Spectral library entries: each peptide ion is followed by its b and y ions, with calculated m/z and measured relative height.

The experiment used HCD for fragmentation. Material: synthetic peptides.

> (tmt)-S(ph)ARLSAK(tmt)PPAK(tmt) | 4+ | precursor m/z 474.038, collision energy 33
272.69		80 [y3++];
312.66		759 [b3++];
321.21		340 [y4++];
369.20		90 [b4++];
376.28		90 [y1];
386.25		30 [y7+++];
397.17		220 [b1];
412.72		40 [b5++];
418.24		260 [b7+++];
447.31		60 [y2];
448.23		50 [b6++];
475.98		120 [y9+++];
482.95		10 [b9+++];
499.66		999 [y10+++];
499.84		130 [y5++];
506.63		20 [b10+++];
535.36		120 [y6++];
544.37		190 [y3];
578.88		290 [y7++];
626.86		30 [b7++];
635.42		420 [y8++];
641.42		300 [y4]

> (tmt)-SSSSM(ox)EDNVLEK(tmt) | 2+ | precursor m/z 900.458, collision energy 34
317.20		370 [b1];
376.28		999 [y1];
404.23		220 [b2];
491.27		270 [b3];
505.32		619 [y2];
578.30		250 [b4];
618.40		609 [y3];
717.47		180 [y4];
725.33		50 [b5];
831.51		739 [y5];
854.38		40 [b6];
946.54		180 [y6];
969.40		160 [b7];
1075.58		100 [y7];
1083.45		90 [b8];
1182.51		30 [b9];
1295.60		40 [b10];
1424.64		30 [b11]

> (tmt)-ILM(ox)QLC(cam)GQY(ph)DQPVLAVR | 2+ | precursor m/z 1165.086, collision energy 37
175.12		380 [y1];
274.19		100 [y2];
343.25		969 [b1];
345.22		210 [y3];
456.34		649 [b2];
458.31		210 [y4];
557.38		70 [y5];
603.37		110 [b3];
654.43		380 [y6];
731.43		120 [b4];
782.49		999 [y7];
844.52		100 [b5];
897.52		50 [y8];
1004.55		70 [b6];
1061.57		30 [b7];
1140.54		50 [y9];
1189.63		40 [b8];
1325.62		140 [y11];
1485.66		70 [y12];
1547.68		30 [b10];
1598.74		60 [y13];
1675.74		20 [b11]

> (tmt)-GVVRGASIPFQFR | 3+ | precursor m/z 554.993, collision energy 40
175.12		539 [y1];
287.19		60 [b1];
321.22		200 [b4++];
322.19		100 [y2];
347.69		180 [y5++];
349.73		40 [b5++];
385.25		50 [b6++];
386.26		270 [b2];
428.76		380 [b7++];
450.25		130 [y3];
485.31		889 [b8++];
533.83		300 [b9++];
589.83		20 [y10++];
597.31		220 [y4];
607.37		310 [b10++];
639.36		20 [y11++];
671.40		240 [b11++];
688.89		10 [y12++];
694.37		999 [y5];
744.93		120 [b12++];
807.45		80 [y6];
856.52		40 [b7];
894.48		90 [y7];
965.52		40 [y8];
969.60		50 [b8];
1022.54		170 [y9];
1213.73		30 [b10];
1341.78		10 [b11]

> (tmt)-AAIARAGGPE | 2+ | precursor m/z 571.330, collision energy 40
148.06		20 [y1];
245.11		999 [y2];
301.21		330 [b1];
302.13		220 [y3];
356.74		230 [b5++];
359.16		50 [y4];
372.24		310 [b2];
392.26		20 [b6++];
420.77		50 [b7++];
430.19		40 [y5];
449.28		120 [b8++];
485.33		320 [b3];
497.80		120 [b9++];
556.37		180 [b4];
586.29		40 [y6];
657.33		110 [y7];
770.42		100 [y8];
841.45		220 [y9];
897.55		10 [b8]

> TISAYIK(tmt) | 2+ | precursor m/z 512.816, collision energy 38
215.14		290 [b2];
302.17		90 [b3];
373.21		20 [b4];
376.28		999 [y1];
489.36		599 [y2];
652.42		410 [y3];
723.46		150 [y4];
810.49		579 [y5]

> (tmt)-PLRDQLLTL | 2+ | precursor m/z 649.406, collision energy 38
132.10		109 [y1];
233.15		624 [y2];
346.23		31 [y3];
356.22		640 [b4++];
420.25		546 [b5++];
440.31		125 [b2];
476.79		687 [b6++];
533.33		999 [b7++];
583.86		453 [b8++];
596.41		31 [b3];
711.44		187 [b4];
839.49		109 [b5];
858.50		31 [y7];
952.58		219 [b6];
971.59		31 [y8];
1065.66		140 [b7]